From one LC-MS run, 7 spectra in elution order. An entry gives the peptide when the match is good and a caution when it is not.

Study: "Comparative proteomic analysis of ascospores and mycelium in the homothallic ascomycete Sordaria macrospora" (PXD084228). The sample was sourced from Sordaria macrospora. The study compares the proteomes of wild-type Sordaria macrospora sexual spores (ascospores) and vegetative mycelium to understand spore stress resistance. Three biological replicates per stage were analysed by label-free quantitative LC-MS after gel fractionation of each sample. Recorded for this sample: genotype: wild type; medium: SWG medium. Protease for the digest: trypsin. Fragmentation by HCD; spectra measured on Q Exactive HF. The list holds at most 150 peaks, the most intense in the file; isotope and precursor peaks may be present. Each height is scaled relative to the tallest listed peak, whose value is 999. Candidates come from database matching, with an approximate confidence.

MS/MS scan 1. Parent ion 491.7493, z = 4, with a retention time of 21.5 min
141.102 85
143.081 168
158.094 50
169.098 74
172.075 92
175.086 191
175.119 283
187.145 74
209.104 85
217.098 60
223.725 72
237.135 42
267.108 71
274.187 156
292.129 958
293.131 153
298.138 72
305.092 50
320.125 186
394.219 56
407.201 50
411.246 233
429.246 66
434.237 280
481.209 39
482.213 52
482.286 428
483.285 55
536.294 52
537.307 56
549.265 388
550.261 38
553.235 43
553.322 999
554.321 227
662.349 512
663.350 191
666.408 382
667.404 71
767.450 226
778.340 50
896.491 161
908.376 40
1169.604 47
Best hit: AAFPAEHAGSQETLAAHVR via the M+1 peak [moderate, 80%]; AAFPAEHAGSQ[Deamidated]ETLAAHVR [very low, 20%]
Identified fragments (best match): y1 (175.119) | y2 (274.187) | y3 (411.246) | y4 (482.286) | y5 (553.322) | y6 (666.408) | y7 (767.450) | y8 (896.491) | b2 (143.081) | y1-NH3 (158.094) | y3-NH3 (394.219) | y5-NH3 (536.294) | internal PA-CO (141.102) | internal PA (169.098) | internal HA (209.104) | internal HV (237.135) | internal EH (267.108) | internal PAE (298.138) | y4 isotope (483.285) | y5 isotope (554.321)

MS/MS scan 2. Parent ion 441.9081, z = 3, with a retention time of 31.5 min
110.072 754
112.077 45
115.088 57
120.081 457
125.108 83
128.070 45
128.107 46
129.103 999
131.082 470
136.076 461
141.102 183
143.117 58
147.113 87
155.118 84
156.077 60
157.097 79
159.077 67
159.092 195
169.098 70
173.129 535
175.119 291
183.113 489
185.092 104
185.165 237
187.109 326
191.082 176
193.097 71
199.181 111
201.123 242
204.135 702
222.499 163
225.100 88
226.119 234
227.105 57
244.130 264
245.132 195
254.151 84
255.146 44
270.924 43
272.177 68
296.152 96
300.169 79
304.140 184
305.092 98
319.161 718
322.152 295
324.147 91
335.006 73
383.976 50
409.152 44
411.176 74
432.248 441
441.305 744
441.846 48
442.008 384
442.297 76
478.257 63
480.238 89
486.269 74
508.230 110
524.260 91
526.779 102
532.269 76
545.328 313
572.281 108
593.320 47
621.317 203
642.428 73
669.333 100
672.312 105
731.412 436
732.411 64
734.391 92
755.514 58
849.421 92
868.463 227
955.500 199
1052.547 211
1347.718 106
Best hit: LSAPSHWLLD[Carbamidomethyl]K [low, 45%]; LSAPSHWLLDK[Carbamidomethyl] [very low, 30%]
Identified fragments (best match): y1 (147.113) | y2 (319.161) | y3 (432.248) | y4 (545.328) | y5 (731.412) | y6 (868.463) | y7 (955.500) | y7++ (478.257) | y8 (1052.547) | y8++ (526.779) | b2 (201.123) | y1-H2O (129.103) | b2-H2O (183.113) | b3-H2O (254.151) | a2 (173.129) | internal PSH-H2O (304.140) | internal PSH (322.152) | internal SHW (411.176) | internal PSHW (508.230) | internal SHWL (524.260) | internal PSHWL (621.317) | imm. H (110.072) | imm. W (159.092) | y5 isotope (732.411)

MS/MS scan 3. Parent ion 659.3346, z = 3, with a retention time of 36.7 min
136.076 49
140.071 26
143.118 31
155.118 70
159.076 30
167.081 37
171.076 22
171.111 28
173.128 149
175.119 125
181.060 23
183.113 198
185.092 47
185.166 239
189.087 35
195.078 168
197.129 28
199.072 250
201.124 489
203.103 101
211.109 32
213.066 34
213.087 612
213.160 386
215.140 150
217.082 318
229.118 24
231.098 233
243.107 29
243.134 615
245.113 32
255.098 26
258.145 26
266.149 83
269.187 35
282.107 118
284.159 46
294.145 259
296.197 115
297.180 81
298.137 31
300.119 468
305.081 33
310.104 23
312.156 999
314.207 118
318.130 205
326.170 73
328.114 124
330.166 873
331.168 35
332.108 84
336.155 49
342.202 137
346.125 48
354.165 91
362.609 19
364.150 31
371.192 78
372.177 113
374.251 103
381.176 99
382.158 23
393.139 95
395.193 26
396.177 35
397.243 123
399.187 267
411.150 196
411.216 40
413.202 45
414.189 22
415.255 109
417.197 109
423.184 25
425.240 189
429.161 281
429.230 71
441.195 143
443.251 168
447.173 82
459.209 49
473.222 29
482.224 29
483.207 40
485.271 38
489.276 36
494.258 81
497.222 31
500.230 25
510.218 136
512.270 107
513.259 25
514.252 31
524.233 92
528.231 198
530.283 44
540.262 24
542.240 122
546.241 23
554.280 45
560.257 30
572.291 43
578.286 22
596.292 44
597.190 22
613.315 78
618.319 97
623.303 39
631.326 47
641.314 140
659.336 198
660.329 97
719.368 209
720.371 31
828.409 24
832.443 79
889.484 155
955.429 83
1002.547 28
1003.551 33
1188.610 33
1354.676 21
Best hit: EVSEDVKDALGLTEDAKR via the M+1 peak [high, 85%]
Theoretical neutral mass: 1973.9906 Da; Cleavages seen: 10 of 17; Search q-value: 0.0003
Identified fragments: y1 (175.119) | y3 (374.251) | y4 (489.276) | y5 (618.319) | y6 (719.368) | y7 (832.443) | y8 (889.484) | y9 (1002.547) | y11 (1188.610) | b2 (229.118) | b11++ (572.291) | b2-H2O (211.109) | b3-H2O (298.137) | b9-H2O (955.429) | a2 (201.124) | y6 isotope (720.371) | y9 isotope (1003.551)

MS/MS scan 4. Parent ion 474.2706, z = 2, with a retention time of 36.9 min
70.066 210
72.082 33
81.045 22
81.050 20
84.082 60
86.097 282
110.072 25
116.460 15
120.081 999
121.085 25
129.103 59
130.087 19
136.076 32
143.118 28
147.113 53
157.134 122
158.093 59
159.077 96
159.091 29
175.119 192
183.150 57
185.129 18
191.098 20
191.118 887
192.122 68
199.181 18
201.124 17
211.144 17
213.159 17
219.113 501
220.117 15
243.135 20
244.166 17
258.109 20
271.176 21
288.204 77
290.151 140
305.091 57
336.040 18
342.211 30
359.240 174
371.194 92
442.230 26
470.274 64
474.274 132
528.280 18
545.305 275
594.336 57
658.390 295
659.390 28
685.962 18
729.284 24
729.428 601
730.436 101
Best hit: AFALE[Carbamidomethyl]ALR [high, 90%]
Theoretical neutral mass: 946.5236 Da; Cleavages seen: 6 of 7; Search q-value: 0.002
Identified fragments: y1 (175.119) | y2 (288.204) | y3 (359.240) | y4 (545.305) | y5 (658.390) | y6 (729.428) | b2 (219.113) | b3 (290.151) | y1-NH3 (158.093) | y2-NH3 (271.176) | y3-NH3 (342.211) | y4-NH3 (528.280) | a2 (191.118) | precursor++ (474.274) | internal AL-CO (157.134) | internal AL (185.129) | internal E[Carbamidomethyl]A (258.109) | internal ALE[Carbamidomethyl] (371.194) | internal ALE[Carbamidomethyl]A (442.230) | imm. L/I (86.097) | imm. F (120.081) | imm. F isotope (121.085) | a2 isotope (192.122) | b2 isotope (220.117) | y5 isotope (659.390) | y6 isotope (730.436)

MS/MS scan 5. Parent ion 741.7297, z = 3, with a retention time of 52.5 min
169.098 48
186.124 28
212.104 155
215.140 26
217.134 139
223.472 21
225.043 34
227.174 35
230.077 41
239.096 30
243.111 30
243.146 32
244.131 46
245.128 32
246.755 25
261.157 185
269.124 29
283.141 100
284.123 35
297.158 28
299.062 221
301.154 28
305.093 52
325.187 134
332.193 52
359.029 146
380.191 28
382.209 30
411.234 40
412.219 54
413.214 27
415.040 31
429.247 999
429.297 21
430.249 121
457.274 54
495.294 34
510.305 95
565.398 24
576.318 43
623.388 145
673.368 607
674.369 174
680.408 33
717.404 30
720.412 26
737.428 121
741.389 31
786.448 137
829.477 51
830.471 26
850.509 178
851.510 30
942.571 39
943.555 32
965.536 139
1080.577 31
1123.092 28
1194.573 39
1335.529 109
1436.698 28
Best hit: KGPNLLGGIDNDGNALPFPANK via the M+1 peak [high, 95%]
Theoretical neutral mass: 2221.1491 Da; Cleavages seen: 13 of 21; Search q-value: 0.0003
Identified fragments: y2 (261.157) | y3 (332.193) | y4 (429.247) | y5 (576.318) | y6 (673.368) | y7 (786.448) | b2 (186.124) | b5 (510.305) | b6 (623.388) | b7 (680.408) | b8 (737.428) | b9 (850.509) | b10 (965.536) | b15 (1436.698) | y2-H2O (243.146) | y2-NH3 (244.131) | y4-H2O (411.234) | y4-NH3 (412.219) | b2-NH3 (169.098) | b4-NH3 (380.191) | b8-NH3 (720.412) | precursor+++ (741.389) | internal PN (212.104) | internal PF-CO (217.134) | internal LL (227.174) | internal DN (230.077) | internal GNA (243.111) | internal PF (245.128) | internal GPN (269.124) | internal PAN (283.141) | internal PNL (325.187) | internal GPNL (382.209) | internal PNLLG (495.294) | y4 isotope (430.249) | y6 isotope (674.369) | b9 isotope (851.510)

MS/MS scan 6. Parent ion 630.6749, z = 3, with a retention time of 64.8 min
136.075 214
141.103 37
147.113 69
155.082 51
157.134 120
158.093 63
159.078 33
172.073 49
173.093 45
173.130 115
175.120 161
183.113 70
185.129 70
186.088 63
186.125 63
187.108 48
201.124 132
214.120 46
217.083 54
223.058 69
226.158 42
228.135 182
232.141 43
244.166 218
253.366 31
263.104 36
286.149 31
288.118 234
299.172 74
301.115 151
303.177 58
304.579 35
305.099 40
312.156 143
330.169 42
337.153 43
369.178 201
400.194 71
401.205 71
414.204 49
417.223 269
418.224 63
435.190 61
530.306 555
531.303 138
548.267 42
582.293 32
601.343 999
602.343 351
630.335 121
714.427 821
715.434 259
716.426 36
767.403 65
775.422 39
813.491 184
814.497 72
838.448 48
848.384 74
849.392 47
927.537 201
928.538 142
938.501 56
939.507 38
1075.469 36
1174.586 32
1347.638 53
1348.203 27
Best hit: ISEAFN[Deamidated]GQLNVLALNAGR via the M+2 peak [high, 85%]; ISEAFNGQ[Deamidated]LNVLALNAGR via the M+2 peak [very low, 5%]
Theoretical neutral mass: 1886.9850 Da; Cleavages seen: 14 of 17
Identified fragments (best match): y1 (175.120) | y2 (232.141) | y3 (303.177) | y4 (417.223) | y5 (530.306) | y6 (601.343) | y7 (714.427) | y8 (813.491) | y9 (927.537) | b2 (201.124) | b3 (330.169) | b4 (401.205) | b5 (548.267) | b8 (848.384) | b11 (1174.586) | y1-NH3 (158.093) | y3-NH3 (286.149) | y4-NH3 (400.194) | b2-H2O (183.113) | b3-H2O (312.156) | a2 (173.130) | internal LA-CO (157.134) | internal LA (185.129) | internal GQ (186.088) | internal NV-CO (186.125) | internal NV (214.120) | internal SE (217.083) | internal LN (228.135) | internal FN[Deamidated] (263.104) | internal SEA (288.118) | internal GQL (299.172) | internal N[Deamidated]GQ (301.115) | internal SEAF (435.190) | y4 isotope (418.224) | y6 isotope (602.343) | y7 isotope (715.434) | y8 isotope (814.497) | b8 isotope (849.392) | y9 isotope (928.538)

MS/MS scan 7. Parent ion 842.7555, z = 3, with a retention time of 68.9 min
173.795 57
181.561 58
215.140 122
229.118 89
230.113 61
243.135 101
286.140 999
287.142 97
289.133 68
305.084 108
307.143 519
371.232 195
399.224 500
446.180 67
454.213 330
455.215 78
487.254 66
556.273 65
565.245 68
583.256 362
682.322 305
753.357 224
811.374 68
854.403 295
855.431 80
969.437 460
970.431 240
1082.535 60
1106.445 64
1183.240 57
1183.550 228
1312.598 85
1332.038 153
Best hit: GVEIISGLQTSQETLDTAVEFC[Carbamidomethyl]K via the M+1 peak [high, 95%]
Theoretical neutral mass: 2524.2367 Da; Cleavages seen: 11 of 22; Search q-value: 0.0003
Identified fragments: y2 (307.143) | y3 (454.213) | y4 (583.256) | y5 (682.322) | y6 (753.357) | y7 (854.403) | y8 (969.437) | y10 (1183.550) | y11 (1312.598) | b3 (286.140) | b4 (399.224) | y2-H2O (289.133) | y4-H2O (565.245) | internal TL (215.140) | internal VE (229.118) | internal QT (230.113) | internal EI (243.135) | b3 isotope (287.142) | y3 isotope (455.215) | y8 isotope (970.431)